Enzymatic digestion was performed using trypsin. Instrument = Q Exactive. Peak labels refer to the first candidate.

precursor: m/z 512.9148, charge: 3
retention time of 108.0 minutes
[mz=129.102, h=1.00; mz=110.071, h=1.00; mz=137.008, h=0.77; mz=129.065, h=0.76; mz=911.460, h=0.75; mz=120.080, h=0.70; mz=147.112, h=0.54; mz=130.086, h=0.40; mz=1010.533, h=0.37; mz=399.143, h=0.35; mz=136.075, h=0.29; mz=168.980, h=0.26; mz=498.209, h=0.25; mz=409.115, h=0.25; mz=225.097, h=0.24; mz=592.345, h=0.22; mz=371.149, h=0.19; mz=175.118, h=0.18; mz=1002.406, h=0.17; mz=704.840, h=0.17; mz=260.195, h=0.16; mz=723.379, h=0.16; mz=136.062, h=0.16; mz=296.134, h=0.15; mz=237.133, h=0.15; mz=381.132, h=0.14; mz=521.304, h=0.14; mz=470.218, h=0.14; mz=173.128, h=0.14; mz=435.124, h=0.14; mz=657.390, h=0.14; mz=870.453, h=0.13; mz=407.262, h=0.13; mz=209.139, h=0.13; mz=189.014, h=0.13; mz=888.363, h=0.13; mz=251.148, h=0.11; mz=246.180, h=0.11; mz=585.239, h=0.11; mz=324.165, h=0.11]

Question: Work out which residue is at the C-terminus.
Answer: Residue: lysine (K).

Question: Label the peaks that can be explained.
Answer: y1-H2O 129.102; imm. H 110.071; b2 129.065; y8 911.460; imm. F 120.080; y1 147.112; y1-NH3 130.086; y9 1010.533; int CASH 399.143; int SH 225.097; y5 592.345; y13 2+ 704.840; y2 260.195; y6 723.379; int ASH 296.134; int HV 237.133; y4 521.304; y3 407.262; int HV-CO 209.139; int SHV 324.165

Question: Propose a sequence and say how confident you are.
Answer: {"GACASHVSTMANFLK": "99%"}

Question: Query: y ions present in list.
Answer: y1, y2, y3, y4, y5, y6, y8, y9 and y13.